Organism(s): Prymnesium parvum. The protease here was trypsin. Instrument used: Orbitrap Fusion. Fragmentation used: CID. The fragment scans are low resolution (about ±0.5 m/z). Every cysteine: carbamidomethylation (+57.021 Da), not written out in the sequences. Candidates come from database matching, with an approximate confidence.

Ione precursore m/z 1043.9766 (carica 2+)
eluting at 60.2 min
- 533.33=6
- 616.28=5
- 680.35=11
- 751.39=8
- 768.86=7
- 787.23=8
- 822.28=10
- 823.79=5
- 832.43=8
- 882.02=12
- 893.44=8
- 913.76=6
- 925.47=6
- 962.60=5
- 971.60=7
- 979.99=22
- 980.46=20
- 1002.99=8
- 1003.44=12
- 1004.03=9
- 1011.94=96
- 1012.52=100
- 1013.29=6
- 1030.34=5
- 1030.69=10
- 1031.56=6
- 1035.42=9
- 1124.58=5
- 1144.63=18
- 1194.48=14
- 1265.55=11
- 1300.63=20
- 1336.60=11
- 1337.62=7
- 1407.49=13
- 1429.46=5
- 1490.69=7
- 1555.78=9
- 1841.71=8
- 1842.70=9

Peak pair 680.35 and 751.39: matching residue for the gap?
Spacing 71.04 -> alanine (A), residue mass 71.04.

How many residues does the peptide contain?
19 amino acid residues.

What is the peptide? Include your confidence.
FLYSM[Oxidation]EGVNHAAAM[Oxidation]TGEVK (99%)

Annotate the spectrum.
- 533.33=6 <y(5)>
- 616.28=5 <?>
- 680.35=11 <y(6)>
- 751.39=8 <y(7)>
- 768.86=7 <b(14)-H2O++>
- 787.23=8 <b(6)>
- 822.28=10 <y(8)>
- 823.79=5 <?>
- 832.43=8 <y(16)++>
- 882.02=12 <?>
- 893.44=8 <y(9)>
- 913.76=6 <y(17)++>
- 925.47=6 <b(8)-H2O>
- 962.60=5 <?>
- 971.60=7 <?>
- 979.99=22 <?>
- 980.46=20 <?>
- 1002.99=8 <?>
- 1003.44=12 <?>
- 1004.03=9 <?>
- 1011.94=96 <?>
- 1012.52=100 <y(10)-H2O>
- 1013.29=6 <?>
- 1030.34=5 <y(10)>
- 1030.69=10 <?>
- 1031.56=6 <?>
- 1035.42=9 <?>
- 1124.58=5 <?>
- 1144.63=18 <y(11)>
- 1194.48=14 <b(10)>
- 1265.55=11 <b(11)>
- 1300.63=20 <y(13)>
- 1336.60=11 <b(12)>
- 1337.62=7 <b(12) M+1>
- 1407.49=13 <b(13)>
- 1429.46=5 <?>
- 1490.69=7 <?>
- 1555.78=9 <?>
- 1841.71=8 <b(17)>
- 1842.70=9 <b(17) M+1>

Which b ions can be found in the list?
b6, b10, b11, b12, b13 and b17.

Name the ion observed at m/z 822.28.
Ion: y(8). m/z: 822.28. Corresponds to the last 8 residues (AAMTGEVK), charge 1+.